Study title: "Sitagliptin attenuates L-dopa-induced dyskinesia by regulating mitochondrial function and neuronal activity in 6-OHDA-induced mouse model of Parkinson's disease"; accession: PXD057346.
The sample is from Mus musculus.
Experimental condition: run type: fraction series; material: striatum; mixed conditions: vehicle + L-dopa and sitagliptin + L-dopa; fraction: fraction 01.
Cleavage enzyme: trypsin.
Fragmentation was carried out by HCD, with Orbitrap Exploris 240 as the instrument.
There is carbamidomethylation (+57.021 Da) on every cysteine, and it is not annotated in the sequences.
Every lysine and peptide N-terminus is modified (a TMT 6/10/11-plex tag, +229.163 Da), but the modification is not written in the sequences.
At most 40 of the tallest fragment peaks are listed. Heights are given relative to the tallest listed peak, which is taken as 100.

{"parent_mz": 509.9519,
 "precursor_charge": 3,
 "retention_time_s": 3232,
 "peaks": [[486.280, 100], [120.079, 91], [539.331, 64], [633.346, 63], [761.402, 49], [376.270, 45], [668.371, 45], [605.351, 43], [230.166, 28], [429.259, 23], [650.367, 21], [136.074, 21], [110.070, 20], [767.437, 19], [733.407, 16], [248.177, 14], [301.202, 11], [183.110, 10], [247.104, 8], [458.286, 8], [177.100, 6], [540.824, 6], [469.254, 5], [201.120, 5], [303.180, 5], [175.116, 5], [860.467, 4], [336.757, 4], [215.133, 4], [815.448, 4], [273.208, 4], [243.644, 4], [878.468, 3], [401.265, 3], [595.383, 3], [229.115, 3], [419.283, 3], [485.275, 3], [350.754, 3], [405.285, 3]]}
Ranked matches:
#1 AQGFQVEYK [0.99]
Modified residues: only the fixed ones | Formula: C65[13C]8H112N14[15N]2O19 | Precursor error: -10.5 ppm | Source protein: Double-stranded RNA-binding protein Staufen homolog 1 (Stau1, Q9Z108) | Neutral mass: 1526.834 Da
Assigned peaks: 376.270 (y1), 539.331 (y2), 668.371 (y3), 767.437 (y4), 301.202 (b1), 429.259 (b2), 486.280 (b3), 633.346 (b4), 761.402 (b5), 860.467 (b6), 650.367 (y3-H2O), 878.468 (y5-NH3), 469.254 (b3-NH3), 273.208 (a1), 401.265 (a2), 458.286 (a3), 605.351 (a4), 733.407 (a5), 201.120 (int(VE-CO)), 229.115 (int(VE)), 120.079 (immonium F), 136.074 (immonium Y), 230.166 (tag ion)